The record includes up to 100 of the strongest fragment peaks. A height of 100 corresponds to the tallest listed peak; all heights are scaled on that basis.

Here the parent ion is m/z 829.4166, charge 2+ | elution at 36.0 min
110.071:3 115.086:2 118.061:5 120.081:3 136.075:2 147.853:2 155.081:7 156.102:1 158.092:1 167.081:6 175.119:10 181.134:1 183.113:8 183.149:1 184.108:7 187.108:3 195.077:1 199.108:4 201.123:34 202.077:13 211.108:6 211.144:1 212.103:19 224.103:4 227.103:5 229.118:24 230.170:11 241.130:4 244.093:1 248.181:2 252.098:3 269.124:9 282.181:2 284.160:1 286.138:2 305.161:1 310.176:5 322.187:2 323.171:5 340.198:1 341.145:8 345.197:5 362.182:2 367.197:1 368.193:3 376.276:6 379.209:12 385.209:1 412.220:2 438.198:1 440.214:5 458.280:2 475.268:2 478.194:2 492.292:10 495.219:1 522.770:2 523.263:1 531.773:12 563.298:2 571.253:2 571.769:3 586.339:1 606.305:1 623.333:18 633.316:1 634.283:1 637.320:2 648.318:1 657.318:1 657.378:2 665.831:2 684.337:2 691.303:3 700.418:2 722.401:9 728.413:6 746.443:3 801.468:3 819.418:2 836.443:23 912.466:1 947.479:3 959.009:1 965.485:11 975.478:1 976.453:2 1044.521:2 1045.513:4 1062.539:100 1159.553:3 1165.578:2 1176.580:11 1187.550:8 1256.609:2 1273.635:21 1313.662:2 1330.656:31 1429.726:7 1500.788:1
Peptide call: EVVGPNPENVMLGFR
Posterior probability: 0.90
Could also be: n/a
PTMs: none; Error: -6.5 ppm; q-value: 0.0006; Protein: Insulinase family protein (EU348_21315, A0A411DTD9); Location: 327-341; Measured neutral mass: 1656.819 Da; Residues the ladder does not order: E1-V2
Peaks accounted for:
- y9+, 1062.539
- a2+, 201.123
- y12+, 1330.656
- b2+, 229.118
- y7+, 836.443
- y11+, 1273.635
- int(PN), 212.103
- y5+, 623.333
- y3+, 379.209
- y9++, 531.773
- y10+, 1176.580
- y8+, 965.485
- y4+, 492.292
- y1+, 175.119
- y6+, 722.401
- int(GPN), 269.124
- int(NPE), 341.145
- y13+, 1429.726
- int(PN-CO), 184.108
- int(GP), 155.081
- b2-H2O+, 211.108
- int(PENV), 440.214
- b3-H2O+, 310.176
- int(PE), 227.103
- y9-NH3+, 1045.513
- int(PE-CO), 199.108
- y8-H2O+, 947.479
- int(VGPN), 368.193
- immonium F, 120.081
- y10-NH3+, 1159.553
- y9-H2O+, 1044.521
- y9-H2O++, 522.770
- int(PENVM), 571.253
- y3-NH3+, 362.182
- y11++, 637.320
- y2+, 322.187
- y7-NH3+, 819.418
- y4-NH3+, 475.268
- int(PENVML), 684.337
- y11-NH3+, 1256.609
- y12++, 665.831
- b4-H2O+, 367.197
- b4+, 385.209
- y9-NH3++, 523.263
- y12-NH3++, 657.318
- y1-NH3+, 158.092
- y2-NH3+, 305.161
- y5-NH3+, 606.305
- int(EN), 244.093
- int(PNPE), 438.198

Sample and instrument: The sample was taken from Chryseobacterium sp. P567. The sample: strain: WX1; material: cells; time: 24 h; medium: doxycycline degradation medium. Digestion: trypsin. Note that the data were acquired on Orbitrap Exploris 480 with HCD fragmentation.